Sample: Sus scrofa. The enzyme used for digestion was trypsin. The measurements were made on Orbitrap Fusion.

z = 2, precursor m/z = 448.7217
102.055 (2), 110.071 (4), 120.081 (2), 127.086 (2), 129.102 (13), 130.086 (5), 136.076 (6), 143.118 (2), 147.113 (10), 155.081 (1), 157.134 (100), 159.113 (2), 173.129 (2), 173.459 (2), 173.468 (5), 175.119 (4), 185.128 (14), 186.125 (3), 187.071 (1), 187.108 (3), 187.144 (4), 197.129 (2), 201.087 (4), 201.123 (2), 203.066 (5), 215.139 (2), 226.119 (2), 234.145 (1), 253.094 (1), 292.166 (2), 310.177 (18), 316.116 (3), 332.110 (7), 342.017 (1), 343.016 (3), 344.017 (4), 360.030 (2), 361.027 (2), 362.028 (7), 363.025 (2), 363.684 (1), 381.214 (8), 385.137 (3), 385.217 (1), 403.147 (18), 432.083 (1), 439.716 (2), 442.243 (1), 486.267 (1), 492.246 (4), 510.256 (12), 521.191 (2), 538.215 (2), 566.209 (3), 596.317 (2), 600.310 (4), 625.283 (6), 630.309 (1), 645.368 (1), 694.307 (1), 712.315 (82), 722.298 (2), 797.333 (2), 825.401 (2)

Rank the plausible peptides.
AISDEAYK
Assignment confidence: 0.95
Next best: none in contention

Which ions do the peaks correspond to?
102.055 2 immonium E
110.071 4 unassigned
120.081 2 unassigned
127.086 2 unassigned
129.102 13 y1-H2O
130.086 5 y1-NH3
136.076 6 immonium Y
143.118 2 unassigned
147.113 10 y1
155.081 1 unassigned
157.134 100 a2
159.113 2 unassigned
173.129 2 int IS-CO
173.459 2 unassigned
173.468 5 unassigned
175.119 4 unassigned
185.128 14 b2
186.125 3 unassigned
187.071 1 unassigned
187.108 3 unassigned
187.144 4 unassigned
197.129 2 unassigned
201.087 4 int EA
201.123 2 int IS
203.066 5 int SD
215.139 2 unassigned
226.119 2 unassigned
234.145 1 unassigned
253.094 1 unassigned
292.166 2 y2-H2O
310.177 18 y2
316.116 3 int DEA
332.110 7 int SDE
342.017 1 unassigned
343.016 3 unassigned
344.017 4 unassigned
360.030 2 unassigned
361.027 2 unassigned
362.028 7 unassigned
363.025 2 unassigned
363.684 1 unassigned
381.214 8 y3
385.137 3 unassigned
385.217 1 unassigned
403.147 18 int SDEA
432.083 1 unassigned
439.716 2 precursor-H2O++
442.243 1 unassigned
486.267 1 unassigned
492.246 4 y4-H2O
510.256 12 y4
521.191 2 unassigned
538.215 2 unassigned
566.209 3 unassigned
596.317 2 unassigned
600.310 4 unassigned
625.283 6 y5
630.309 1 unassigned
645.368 1 unassigned
694.307 1 y6-H2O
712.315 82 y6
722.298 2 unassigned
797.333 2 unassigned
825.401 2 y7

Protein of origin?
Myomesin-1 (MYOM1, A0A480KXA1), residues 958 to 965 (shared; other genes: 4).

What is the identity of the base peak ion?
m/z 157.134 is labelled a2, which refers to the first 2 residues (AI), charge 1+, minus CO.